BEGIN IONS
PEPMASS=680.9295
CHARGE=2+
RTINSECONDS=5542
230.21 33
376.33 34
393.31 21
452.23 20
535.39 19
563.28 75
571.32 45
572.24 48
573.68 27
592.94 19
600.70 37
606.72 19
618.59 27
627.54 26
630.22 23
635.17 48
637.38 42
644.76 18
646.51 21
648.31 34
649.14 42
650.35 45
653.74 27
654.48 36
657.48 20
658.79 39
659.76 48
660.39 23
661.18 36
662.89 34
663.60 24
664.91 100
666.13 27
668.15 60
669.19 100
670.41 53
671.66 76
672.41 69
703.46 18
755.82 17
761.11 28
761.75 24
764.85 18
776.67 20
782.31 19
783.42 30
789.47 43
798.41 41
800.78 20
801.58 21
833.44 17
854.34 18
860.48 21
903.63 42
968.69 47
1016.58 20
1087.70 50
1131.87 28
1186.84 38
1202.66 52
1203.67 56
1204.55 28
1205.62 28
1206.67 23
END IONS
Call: (tmt)-YK(ac)LLGGLAVR
P(correct): 99%
Modifications: a TMT 6/10/11-plex tag on the N-terminus and acetylation on K2
Elemental formula: C61[13C]4H110N15[15N]O15
Error: +0.2 ppm
Backbone bonds with an ion: 7 of 9
Protein: Small ribosomal subunit protein uS3 (RPS3, P23396)
Species: Homo sapiens
Precursor neutral mass: 1359.844 Da
Order not shown by the fragments: none
Identified fragments: prec-H2O^2+ 671.66; b2 563.28; b8 1087.70; y6 572.24; y9 968.69; b4 789.47; b6 903.63; y8 798.41; b9 1186.84; a3 648.31; b1 393.31; b6^2+ 452.23; b7 1016.58; a2 535.39

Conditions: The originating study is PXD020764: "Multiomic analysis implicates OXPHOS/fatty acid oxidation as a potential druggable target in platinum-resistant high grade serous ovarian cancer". The biological material was derived from Homo sapiens. Experimental condition: material: cells; health: high grade serous ovarian cancer; extract: acetyl-lysine peptide enrichment (acetylome); multiplexed conditions: cell line pairs (platinum-sensitive and resistant), carboplatin 8 h, 24 h or vehicle, plus bridge channel. Protein digestion was performed with trypsin. The mass spectrometer used was Orbitrap Fusion, with CID as the fragmentation method. Fragment tolerance: 0.5 m/z.